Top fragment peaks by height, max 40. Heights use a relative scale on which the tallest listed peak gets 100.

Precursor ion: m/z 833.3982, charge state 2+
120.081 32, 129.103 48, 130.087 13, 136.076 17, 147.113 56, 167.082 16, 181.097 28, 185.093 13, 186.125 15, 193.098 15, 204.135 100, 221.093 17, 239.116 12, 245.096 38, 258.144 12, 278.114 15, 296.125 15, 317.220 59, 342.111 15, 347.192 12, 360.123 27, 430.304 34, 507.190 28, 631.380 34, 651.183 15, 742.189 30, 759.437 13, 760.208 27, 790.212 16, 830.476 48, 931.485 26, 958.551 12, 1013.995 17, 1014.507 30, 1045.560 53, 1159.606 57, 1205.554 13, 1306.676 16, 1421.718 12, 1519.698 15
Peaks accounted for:
* 147.11 = y1 +K
* 204.14 = y2 +G
* 317.22 = y3 +L
* 430.30 = y4 +L
* 631.38 = y6 +SN
* 759.44 = y7 +Q
* 830.48 = y8 +A
* 1045.56 = y10 +SQ
* 1159.61 = y11 +N
* 1306.68 = y12 +F
* 1421.72 = y13 +D
* 245.10 = b2 +M(ox)P
* 360.12 = b3 +D
* 507.19 = b4 +F
* 1519.70 = b14
* 129.10 = y1-H2O
* 130.09 = y1-NH3
* 186.13 = y2-H2O
* 181.10 = b2-CH4SO
* 296.13 = b3-CH4SO
* 342.11 = b3-H2O
* 120.08 = Imm-F
Best hit: M(ox)PDFNSQAQSNLLGK
Confidence: 99%
Competing matches: none found
Calculated mass: 1664.7828 Da | Protein: Motor neuron and pancreas homeobox protein 1 (MNX1, P50219) | Protein's organism: Homo sapiens

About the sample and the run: The sample comes from Homo sapiens. Sample conditions: strain: HEK293T; material: cells; method: Q Exactive, data-dependent MS/MS. The digestion used trypsin. Fragment ions were generated by HCD.